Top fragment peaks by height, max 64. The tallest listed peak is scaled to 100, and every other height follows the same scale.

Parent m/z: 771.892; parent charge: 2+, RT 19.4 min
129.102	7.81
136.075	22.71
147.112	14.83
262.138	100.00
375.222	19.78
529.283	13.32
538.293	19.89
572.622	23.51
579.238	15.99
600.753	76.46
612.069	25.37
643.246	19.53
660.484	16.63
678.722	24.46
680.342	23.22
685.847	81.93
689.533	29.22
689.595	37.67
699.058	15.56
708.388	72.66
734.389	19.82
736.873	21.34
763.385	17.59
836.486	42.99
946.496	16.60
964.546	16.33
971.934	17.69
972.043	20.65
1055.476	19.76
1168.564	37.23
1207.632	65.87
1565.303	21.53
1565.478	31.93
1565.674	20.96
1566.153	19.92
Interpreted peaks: y1 +K (147.112) | y2 +D (262.138) | y3 +I (375.222) | y6 +GYL (708.388) | y7 +K (836.486) | y8 +Q (964.546) | y10 +DQ (1207.632) | y11++ +Y (685.847) | b5 (579.238) | b9 (1055.476) | b10 +L (1168.564) | y1-H2O (129.102) | y9-NH3++ (538.293) | imm. Y (136.075)
Top hit: ATYDQQKGYLIDK
Confidence: very high, 99%
Cleavages seen: 9 of 12; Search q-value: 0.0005; Precursor neutral mass: 1541.769 Da; Order taken from the database: A1-T2, D4-Q5, G8-Y9

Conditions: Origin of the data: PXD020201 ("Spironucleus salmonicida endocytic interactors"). Sampled organism(s): Spironucleus salmonicida. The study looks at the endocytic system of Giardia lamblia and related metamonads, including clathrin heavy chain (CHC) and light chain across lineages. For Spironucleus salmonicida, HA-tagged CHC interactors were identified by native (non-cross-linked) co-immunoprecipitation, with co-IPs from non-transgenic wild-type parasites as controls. Digestion protease: trypsin. Tandem mass spectra were obtained on Orbitrap Fusion Lumos.